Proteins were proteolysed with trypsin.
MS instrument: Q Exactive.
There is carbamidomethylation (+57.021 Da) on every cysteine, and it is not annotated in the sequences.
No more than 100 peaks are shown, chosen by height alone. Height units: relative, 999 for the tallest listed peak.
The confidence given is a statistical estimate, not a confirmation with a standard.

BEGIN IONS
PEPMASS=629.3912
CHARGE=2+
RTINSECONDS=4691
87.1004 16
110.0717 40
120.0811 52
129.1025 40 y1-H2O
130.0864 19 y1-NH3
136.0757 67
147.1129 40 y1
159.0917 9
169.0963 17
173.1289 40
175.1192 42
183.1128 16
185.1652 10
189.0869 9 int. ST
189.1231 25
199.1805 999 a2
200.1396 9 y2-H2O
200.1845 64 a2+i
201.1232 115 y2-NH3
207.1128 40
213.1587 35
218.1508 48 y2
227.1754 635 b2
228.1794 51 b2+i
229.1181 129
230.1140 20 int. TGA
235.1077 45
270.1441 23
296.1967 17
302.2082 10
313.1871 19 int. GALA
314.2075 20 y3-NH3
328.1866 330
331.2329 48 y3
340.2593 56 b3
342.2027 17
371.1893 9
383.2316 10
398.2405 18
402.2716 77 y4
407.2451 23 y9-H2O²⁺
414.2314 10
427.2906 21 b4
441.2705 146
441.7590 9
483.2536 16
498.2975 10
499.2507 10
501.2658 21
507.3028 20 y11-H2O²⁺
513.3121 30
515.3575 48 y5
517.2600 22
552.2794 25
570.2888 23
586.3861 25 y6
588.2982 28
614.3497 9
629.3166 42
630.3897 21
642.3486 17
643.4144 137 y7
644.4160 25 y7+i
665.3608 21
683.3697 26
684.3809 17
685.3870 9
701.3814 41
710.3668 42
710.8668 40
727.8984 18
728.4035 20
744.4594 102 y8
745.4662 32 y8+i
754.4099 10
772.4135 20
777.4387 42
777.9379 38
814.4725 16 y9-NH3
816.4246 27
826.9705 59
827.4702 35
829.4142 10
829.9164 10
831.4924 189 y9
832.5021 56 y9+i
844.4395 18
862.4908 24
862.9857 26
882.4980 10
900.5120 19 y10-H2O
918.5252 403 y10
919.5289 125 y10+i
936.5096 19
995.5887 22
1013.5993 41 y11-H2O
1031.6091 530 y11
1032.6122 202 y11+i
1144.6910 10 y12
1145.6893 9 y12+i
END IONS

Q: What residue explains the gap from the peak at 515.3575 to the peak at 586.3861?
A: Gap of 71.0286 observed, consistent with residue mass 71.0371 for alanine (A).

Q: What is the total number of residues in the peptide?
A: 13 residues in total.

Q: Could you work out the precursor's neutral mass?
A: By the relation M = (m/z − 1.00728) × 2, M is 1256.768 Da.

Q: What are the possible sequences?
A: LILSSTGALALAK, confident, 99%